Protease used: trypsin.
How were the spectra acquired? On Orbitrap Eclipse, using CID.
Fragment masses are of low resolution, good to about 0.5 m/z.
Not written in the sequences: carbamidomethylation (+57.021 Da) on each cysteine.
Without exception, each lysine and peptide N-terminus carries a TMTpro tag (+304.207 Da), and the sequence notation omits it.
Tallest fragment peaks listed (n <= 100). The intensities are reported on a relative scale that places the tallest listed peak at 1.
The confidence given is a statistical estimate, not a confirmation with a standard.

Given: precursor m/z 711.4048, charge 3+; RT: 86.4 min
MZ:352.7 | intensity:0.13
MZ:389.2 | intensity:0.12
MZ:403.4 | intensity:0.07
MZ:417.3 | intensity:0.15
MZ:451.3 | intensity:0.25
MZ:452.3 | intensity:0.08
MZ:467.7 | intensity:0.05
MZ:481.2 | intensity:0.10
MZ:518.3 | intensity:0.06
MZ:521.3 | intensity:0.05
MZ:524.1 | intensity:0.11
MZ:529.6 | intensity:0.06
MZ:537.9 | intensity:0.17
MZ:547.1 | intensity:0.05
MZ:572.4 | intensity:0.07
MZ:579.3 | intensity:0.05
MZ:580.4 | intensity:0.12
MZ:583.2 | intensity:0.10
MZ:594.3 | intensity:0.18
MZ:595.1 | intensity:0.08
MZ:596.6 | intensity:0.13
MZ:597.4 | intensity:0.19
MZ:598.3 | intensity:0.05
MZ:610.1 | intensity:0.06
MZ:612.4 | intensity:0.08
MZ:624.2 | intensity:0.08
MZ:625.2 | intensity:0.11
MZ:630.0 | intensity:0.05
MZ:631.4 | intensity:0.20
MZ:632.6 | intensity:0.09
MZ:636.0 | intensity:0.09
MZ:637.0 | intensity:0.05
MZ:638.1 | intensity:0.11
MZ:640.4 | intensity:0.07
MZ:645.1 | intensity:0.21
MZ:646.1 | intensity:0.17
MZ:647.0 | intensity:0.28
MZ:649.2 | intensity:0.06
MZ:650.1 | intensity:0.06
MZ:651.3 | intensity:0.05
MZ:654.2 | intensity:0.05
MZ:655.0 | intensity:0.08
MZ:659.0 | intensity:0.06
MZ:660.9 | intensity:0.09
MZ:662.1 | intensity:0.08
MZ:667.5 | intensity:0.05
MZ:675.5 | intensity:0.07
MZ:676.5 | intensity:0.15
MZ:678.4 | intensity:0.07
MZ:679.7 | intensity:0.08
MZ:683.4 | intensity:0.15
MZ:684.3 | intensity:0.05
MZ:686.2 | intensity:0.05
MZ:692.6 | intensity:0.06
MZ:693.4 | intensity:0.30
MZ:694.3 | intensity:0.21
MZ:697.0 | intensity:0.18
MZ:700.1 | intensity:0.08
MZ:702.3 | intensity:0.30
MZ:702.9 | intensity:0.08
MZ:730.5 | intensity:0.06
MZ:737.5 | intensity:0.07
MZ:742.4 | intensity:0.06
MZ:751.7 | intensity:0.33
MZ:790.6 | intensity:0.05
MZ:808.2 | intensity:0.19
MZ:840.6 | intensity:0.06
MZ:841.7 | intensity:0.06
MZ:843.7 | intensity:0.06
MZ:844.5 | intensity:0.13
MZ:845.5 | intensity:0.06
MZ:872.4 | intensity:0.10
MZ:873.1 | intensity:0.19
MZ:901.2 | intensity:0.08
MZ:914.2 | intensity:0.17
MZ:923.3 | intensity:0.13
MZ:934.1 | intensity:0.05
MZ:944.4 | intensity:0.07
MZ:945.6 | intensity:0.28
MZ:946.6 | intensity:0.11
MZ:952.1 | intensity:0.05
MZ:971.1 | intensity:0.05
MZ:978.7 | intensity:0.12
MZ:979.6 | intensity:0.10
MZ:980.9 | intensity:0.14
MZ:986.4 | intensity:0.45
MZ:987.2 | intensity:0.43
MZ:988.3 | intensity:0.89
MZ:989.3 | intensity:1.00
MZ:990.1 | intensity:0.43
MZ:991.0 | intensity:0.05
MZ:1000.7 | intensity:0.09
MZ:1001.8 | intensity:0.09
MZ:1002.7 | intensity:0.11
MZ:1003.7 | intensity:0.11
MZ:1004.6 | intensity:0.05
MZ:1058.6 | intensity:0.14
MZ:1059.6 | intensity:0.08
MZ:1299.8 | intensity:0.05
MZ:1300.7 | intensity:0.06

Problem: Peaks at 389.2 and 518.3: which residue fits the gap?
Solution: Delta = 129.1; match: glutamate (E) (residue mass 129.0).

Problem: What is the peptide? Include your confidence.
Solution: QRDEQLLTNVLETLR
ID confidence: high, 99%
Also possible: none in contention

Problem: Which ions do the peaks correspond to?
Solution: 352.7 is b3^2; 389.2 is y3; 417.3 is b4^2; 481.2 is b5^2; 518.3 is y4; 537.9 is b6^2; 572.4 is b2-NH3; 594.3 is b7^2; 631.4 is y5; 632.6 is y5 13C; 636.0 is b8-H2O^2; 645.1 is b8^2; 676.5 is a3; 702.3 is b9^2; 730.5 is y6; 751.7 is b10^2; 808.2 is b11^2; 844.5 is y7; 845.5 is y7 13C; 872.4 is b12^2; 914.2 is b13-H2O^2; 923.3 is b13^2; 944.4 is b5-NH3; 945.6 is y8; 946.6 is y8 13C; 1058.6 is y9; 1059.6 is y9 13C; 1299.8 is y11

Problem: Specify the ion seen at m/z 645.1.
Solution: m/z 645.1 is due to b8^2, that is, the first 8 residues (QRDEQLLT), charge 2+.

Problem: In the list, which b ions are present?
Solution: b3, b4, b5, b6, b7, b8, b9, b10, b11, b12 and b13.

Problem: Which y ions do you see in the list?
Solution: y3, y4, y5, y6, y7, y8, y9 and y11.

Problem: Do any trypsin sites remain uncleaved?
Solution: 1 missed: after R2.